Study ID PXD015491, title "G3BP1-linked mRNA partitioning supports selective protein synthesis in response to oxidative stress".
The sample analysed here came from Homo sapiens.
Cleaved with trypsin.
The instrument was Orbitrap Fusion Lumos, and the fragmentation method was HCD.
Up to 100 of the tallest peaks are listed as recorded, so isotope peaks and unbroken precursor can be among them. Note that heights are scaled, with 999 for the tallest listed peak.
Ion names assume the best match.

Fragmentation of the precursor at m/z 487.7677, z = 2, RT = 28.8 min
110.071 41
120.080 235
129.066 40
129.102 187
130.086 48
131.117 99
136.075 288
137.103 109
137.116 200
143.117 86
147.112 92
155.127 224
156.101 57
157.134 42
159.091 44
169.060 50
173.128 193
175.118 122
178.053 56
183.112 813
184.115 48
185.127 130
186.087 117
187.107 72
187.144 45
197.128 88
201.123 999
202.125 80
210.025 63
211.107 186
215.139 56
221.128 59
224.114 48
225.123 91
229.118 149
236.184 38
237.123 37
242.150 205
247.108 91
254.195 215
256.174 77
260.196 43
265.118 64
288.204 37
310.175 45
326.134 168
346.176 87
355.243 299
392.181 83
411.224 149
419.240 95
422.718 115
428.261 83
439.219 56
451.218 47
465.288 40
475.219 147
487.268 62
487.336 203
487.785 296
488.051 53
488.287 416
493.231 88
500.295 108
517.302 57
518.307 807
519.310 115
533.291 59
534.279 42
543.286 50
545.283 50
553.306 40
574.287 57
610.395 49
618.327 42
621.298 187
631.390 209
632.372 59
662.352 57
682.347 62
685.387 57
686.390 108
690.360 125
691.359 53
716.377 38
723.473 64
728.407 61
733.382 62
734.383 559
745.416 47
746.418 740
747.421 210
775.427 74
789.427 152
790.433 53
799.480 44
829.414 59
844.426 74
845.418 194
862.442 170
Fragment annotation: 155.127 y(1) +K(+8), 254.195 y(2) +V, 355.243 y(3) +T, 518.307 y(4) +Y, 631.390 y(5) +I, 746.418 y(6) +D, 229.118 b(2) +EV, 137.116 y(1)-H2O, 236.184 y(2)-H2O, 500.295 y(4)-H2O, 728.407 y(6)-H2O, 211.107 b(2)-H2O, 326.134 b(3)-H2O, 439.219 b(4)-H2O, 201.123 a(2), 392.181 int DIY, 493.231 int DIYT, 136.075 Y immonium, 202.125 a(2) isotope, 519.310 y(4) isotope, 747.421 y(6) isotope
ID: EVDIYTVK(+8)
Conf.: 0.99
Modified residues: a heavy SILAC label on K8 | Molecular formula: C38[13C]6H71N7[15N]2O15 | Measured neutral mass: 973.521 Da